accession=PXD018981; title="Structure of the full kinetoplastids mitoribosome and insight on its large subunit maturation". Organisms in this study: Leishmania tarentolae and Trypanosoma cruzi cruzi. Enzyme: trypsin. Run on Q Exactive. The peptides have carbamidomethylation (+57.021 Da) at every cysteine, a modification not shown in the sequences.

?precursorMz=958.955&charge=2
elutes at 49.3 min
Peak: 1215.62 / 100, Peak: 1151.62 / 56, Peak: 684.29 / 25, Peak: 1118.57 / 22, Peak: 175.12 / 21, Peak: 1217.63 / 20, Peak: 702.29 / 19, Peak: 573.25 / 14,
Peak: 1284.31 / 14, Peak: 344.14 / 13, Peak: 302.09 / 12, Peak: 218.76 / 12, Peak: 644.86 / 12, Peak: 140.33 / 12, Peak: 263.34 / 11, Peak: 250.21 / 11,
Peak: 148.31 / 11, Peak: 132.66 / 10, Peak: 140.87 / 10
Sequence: LDDEGATPPSASGATPM[+15.9949]KR
Posterior probability: 60%
Matched peaks:
Peak: 1215.62 / 100 "y12", Peak: 1151.62 / 56 "y12-CH4SO", Peak: 684.29 / 25 "b7-H2O", Peak: 1118.57 / 22 "y11", Peak: 175.12 / 21 "y1", Peak: 1217.63 / 20 "?", Peak: 702.29 / 19 "b7", Peak: 573.25 / 14 "?",
Peak: 1284.31 / 14 "?", Peak: 344.14 / 13 "b3", Peak: 302.09 / 12 "?", Peak: 218.76 / 12 "?", Peak: 644.86 / 12 "?", Peak: 140.33 / 12 "?", Peak: 263.34 / 11 "?", Peak: 250.21 / 11 "?",
Peak: 148.31 / 11 "?", Peak: 132.66 / 10 "?", Peak: 140.87 / 10 "?"